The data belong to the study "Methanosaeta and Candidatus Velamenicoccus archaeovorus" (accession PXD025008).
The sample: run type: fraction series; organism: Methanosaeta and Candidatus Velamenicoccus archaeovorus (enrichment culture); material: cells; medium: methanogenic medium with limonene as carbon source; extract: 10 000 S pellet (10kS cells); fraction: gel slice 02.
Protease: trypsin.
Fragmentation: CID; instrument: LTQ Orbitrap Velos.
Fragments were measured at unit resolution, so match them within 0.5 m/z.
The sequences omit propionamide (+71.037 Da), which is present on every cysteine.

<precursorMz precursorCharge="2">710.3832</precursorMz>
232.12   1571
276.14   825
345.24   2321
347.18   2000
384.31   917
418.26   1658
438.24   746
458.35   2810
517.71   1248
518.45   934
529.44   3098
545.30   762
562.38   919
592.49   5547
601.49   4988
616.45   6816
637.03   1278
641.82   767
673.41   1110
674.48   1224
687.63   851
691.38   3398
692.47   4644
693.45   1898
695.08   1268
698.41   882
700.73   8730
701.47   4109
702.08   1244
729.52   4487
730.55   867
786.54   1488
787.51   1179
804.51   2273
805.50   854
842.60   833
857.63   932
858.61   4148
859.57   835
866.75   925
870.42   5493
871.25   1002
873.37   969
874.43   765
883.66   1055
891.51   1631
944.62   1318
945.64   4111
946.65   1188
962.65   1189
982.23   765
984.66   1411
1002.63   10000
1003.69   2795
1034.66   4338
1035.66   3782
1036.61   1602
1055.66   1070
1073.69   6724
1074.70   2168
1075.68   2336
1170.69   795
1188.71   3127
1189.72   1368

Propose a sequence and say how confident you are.
FAQAGSELSALLGR - very high, 99%

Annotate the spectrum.
y2+: 232.12
y3+: 345.24
b3+: 347.18
b4+: 418.26
y4+: 458.35
y5+: 529.44
b6-NH3+: 545.30
b6+: 562.38
y12++: 601.49
y6+: 616.45
y13++: 637.03
b7-H2O+: 673.41
b7+: 691.38
prec-H2O++: 701.47
y7+: 729.52
y7+ isotope: 730.55
b8-H2O+: 786.54
b8+: 804.51
b8+ isotope: 805.50
y8+: 858.61
y8+ isotope: 859.57
b9+: 891.51
b10-H2O+: 944.62
y9+: 945.64
y9+ isotope: 946.65
b10+: 962.65
y10-H2O+: 984.66
y10+: 1002.63
y10+ isotope: 1003.69
y11-H2O+: 1055.66
y11+: 1073.69
y11+ isotope: 1074.70
b11+: 1075.68
b12-H2O+: 1170.69
b12+: 1188.71
b12+ isotope: 1189.72

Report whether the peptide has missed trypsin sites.
The peptide contains none.

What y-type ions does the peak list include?
y2, y3, y4, y5, y6, y7, y8, y9, y10, y11, y12 and y13.

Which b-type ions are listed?
b3, b4, b6, b7, b8, b9, b10, b11 and b12.